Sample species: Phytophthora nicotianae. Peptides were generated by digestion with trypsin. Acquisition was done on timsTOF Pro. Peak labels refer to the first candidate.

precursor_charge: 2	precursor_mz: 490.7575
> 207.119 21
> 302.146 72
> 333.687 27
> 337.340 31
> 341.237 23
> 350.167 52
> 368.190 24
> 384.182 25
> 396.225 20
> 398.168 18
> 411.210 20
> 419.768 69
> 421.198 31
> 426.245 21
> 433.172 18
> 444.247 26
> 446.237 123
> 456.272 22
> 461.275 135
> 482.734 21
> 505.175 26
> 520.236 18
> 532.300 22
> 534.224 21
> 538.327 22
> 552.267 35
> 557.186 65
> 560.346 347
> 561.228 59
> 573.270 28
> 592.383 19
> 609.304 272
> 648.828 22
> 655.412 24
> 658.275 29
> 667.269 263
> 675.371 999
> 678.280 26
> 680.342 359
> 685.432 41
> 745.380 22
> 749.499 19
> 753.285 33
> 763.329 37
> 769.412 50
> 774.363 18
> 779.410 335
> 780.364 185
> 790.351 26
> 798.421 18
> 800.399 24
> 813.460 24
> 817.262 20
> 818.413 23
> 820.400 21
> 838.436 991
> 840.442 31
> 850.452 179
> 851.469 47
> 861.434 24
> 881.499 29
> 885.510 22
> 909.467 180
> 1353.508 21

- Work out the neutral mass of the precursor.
  979.500 Da, the result of (m/z minus 1.00728) times 2.

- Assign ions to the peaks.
  461.275 (y4), 560.346 (y5), 675.371 (y6), 838.436 (y7), 909.467 (y8), 520.236 (b5), 444.247 (y4-NH3), 411.210 (y7-NH3 2+), 446.237 (y8-H2O 2+)

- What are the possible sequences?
  AAYDVSNLK 99%
Likely co-fragmented peptide: MAVAYGVDR (2+), giving 609.304 (y5), 680.342 (y6), 779.410 (y7), 850.452 (y8)